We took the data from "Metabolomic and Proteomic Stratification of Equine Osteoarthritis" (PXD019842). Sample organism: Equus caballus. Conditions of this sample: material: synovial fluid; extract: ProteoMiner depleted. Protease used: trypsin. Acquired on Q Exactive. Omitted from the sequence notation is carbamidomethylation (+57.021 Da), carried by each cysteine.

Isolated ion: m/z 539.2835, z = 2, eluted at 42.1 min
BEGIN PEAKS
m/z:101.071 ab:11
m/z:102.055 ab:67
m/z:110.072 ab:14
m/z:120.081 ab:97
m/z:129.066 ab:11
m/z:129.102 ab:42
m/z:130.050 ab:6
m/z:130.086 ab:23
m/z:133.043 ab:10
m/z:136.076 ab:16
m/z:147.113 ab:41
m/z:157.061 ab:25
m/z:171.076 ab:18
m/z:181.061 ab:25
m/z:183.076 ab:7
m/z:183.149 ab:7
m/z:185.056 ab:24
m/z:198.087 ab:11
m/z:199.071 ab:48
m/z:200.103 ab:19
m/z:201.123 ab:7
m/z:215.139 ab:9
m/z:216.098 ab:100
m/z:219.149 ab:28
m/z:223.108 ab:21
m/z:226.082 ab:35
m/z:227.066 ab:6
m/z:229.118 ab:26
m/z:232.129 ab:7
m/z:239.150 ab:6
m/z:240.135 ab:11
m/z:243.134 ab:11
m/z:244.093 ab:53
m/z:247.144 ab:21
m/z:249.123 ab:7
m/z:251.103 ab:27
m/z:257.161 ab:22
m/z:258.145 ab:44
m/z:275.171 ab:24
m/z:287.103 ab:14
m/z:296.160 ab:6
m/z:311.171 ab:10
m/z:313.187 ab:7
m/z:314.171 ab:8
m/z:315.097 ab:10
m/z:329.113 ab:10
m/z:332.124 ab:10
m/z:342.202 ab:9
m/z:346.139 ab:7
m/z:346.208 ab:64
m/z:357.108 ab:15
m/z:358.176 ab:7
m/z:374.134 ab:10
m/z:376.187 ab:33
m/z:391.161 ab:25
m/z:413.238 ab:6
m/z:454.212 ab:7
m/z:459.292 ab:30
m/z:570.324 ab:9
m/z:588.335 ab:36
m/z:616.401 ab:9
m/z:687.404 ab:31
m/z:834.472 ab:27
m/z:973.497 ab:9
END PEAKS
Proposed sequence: NEFVEIAQK [99%]
Elemental formula: C48H76N12O16
Calculated monoisotopic mass: 1076.5502 Da
Error: +2.1 ppm
Explained intensity: 71%
Bonds covered: 7 of 8
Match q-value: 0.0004
Order not shown by the fragments: N1-E2
Marked peaks:
147.113	y1+
275.171	y2+
346.208	y3+
459.292	y4+
588.335	y5+
687.404	y6+
834.472	y7+
244.093	b2+
391.161	b3+
129.102	y1-H2O+
130.086	y1-NH3+
257.161	y2-H2O+
258.145	y2-NH3+
570.324	y5-H2O+
226.082	b2-H2O+
227.066	b2-NH3+
374.134	b3-NH3+
216.098	a2+
200.103	int. AQ
201.123	int. VE-CO
215.139	int. EI-CO
219.149	int. FV-CO
229.118	int. VE
243.134	int. EI
247.144	int. FV
296.160	int. EIA-H2O
313.187	int. IAQ
314.171	int. EIA
342.202	int. VEI
358.176	int. EFV-H2O
376.187	int. EFV
413.238	int. VEIA
101.071	Q immonium
102.055	E immonium
120.081	F immonium